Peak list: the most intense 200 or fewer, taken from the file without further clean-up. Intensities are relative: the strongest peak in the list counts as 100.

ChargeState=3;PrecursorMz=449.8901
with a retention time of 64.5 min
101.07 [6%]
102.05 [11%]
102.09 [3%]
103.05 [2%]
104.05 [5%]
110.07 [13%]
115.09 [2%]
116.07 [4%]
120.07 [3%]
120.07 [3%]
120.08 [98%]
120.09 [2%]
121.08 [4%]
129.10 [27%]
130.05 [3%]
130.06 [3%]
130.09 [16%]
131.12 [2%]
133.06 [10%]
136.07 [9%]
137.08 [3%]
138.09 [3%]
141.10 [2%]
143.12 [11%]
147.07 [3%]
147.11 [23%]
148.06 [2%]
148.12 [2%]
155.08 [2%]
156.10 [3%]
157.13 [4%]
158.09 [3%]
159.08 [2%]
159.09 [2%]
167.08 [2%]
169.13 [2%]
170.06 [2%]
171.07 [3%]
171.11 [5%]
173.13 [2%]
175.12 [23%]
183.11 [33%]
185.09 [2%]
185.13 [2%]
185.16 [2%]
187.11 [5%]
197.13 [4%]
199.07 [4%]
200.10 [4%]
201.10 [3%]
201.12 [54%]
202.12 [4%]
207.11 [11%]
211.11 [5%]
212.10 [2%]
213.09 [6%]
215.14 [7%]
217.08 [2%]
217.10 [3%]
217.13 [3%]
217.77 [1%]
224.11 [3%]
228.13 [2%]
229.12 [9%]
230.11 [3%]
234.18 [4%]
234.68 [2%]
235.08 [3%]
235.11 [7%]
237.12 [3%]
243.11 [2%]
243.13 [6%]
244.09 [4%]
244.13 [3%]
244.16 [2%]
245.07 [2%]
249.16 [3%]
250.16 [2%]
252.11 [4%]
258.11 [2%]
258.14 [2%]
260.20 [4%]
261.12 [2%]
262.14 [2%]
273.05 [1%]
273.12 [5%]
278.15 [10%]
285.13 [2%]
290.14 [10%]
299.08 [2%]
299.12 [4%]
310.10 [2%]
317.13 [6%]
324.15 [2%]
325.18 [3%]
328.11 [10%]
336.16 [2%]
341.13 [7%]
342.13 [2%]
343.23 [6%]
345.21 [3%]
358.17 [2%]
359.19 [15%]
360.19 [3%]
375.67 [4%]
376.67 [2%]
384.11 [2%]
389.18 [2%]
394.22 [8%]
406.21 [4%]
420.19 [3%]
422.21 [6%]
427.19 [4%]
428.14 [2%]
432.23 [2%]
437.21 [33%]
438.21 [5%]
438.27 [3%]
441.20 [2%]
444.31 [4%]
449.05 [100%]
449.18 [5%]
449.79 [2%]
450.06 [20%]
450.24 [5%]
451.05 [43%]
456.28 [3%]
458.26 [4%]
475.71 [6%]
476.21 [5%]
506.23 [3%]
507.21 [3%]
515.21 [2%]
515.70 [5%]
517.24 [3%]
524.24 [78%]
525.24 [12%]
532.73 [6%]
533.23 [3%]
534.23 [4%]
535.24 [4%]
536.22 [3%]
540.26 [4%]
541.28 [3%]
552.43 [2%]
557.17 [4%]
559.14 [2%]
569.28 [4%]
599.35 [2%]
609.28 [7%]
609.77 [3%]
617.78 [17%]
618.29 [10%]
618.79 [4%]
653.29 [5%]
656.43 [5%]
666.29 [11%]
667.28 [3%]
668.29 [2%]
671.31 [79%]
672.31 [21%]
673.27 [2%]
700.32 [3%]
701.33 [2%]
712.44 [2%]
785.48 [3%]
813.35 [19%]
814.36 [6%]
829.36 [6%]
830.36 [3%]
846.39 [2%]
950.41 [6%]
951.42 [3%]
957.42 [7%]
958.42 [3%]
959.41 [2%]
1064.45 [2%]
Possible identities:
- IGLNHFMEQMK, very high, 99%
Error: +0.7 ppm | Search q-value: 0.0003 | Taxon: Blautia producta | Neutral mass: 1346.648 Da
Annotation: F immonium at 120.08 | y1-H2O at 129.10 | y1 at 147.11 | y6 at 813.35 | y10 2+ at 617.78 | y1-NH3 at 130.09 | H immonium at 110.07 | E immonium at 102.05 | y5 at 666.29 | a2 at 143.12 | y2 at 278.15 | y10 2+ M+1 at 618.29 | y10-NH3 2+ at 609.28 | y7 at 950.41 | Q immonium at 101.07 | int(GLNH) at 422.21 | y8 2+ at 532.73 | y7 2+ at 475.71 | y6 M+1 at 814.36 | y7 2+ M+1 at 476.21 | M immonium at 104.05 | b2 at 171.11 | y3 at 406.21 | F immonium M+1 at 121.08 | y10 2+ M+2 at 618.79 | y4 at 535.24 | y8 2+ M+1 at 533.23 | y4-H2O at 517.24 | y7 M+1 at 951.42 | y8 at 1064.45 | y3-NH3 at 389.18 | y1 M+1 at 148.12

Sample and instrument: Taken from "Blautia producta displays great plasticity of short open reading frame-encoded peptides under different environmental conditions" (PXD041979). Species sampled: Blautia producta ATCC 27340 = DSM 2950. Sample conditions: strain: DSM 2950; genome: CP039126; material: cells; time: exponential phase; medium: YCFA; extract: low-molecular-weight fraction, basic depletion (ACN/TEAB). Proteolysis: trypsin. Ions fragmented via HCD.